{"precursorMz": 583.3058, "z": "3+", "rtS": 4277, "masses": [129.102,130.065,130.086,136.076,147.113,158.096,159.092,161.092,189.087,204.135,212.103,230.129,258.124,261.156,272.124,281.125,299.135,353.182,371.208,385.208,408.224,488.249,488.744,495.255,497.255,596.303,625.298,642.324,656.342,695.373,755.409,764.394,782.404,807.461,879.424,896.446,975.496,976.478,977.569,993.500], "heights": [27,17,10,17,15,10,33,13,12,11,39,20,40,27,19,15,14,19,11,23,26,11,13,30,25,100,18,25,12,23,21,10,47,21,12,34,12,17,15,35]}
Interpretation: WALGVDLPNSVTSFGGK
Confidence: 0.99
Other contenders: none in contention
PTMs: none
Precursor error: +0.8 ppm
Matched intensity: 86%
Precursor neutral mass: 1746.896 Da
Residues whose order the peaks leave open: W1-A2, G4-D6
Peaks accounted for: {"596.303": "y6", "782.404": "y8", "258.124": "b2", "212.103": "internal-PN", "993.500": "y10", "896.446": "y9", "159.092": "W immonium", "495.255": "y5", "129.102": "y1-H2O", "261.156": "y3", "408.224": "y4", "497.255": "y10²⁺", "642.324": "b6", "385.208": "internal-LGVD", "695.373": "y7", "755.409": "b7", "230.129": "a2", "272.124": "internal-GVD", "976.478": "y10-NH3", "281.125": "internal-PNS-H2O", "147.113": "y1", "299.135": "internal-PNS", "161.092": "internal-TS-CO", "488.744": "y10-NH3²⁺", "879.424": "y9-NH3", "189.087": "internal-TS", "975.496": "y10-H2O", "204.135": "y2", "488.249": "y10-H2O²⁺", "371.208": "b3", "764.394": "y8-H2O", "130.086": "y1-NH3"}

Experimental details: Derived from Maribacter sp. MAR_2009_72. Sample details: strain: MAR_2009_72 (DSM 29384); material: cells; medium: HaHa_100V with 0.3 g/L casamino acids; treatment: galactose; dose: 2 g/L; time: harvest at OD600 0.25. Digestion enzyme: trypsin. Fragmentation: HCD; instrument: Q Exactive HF.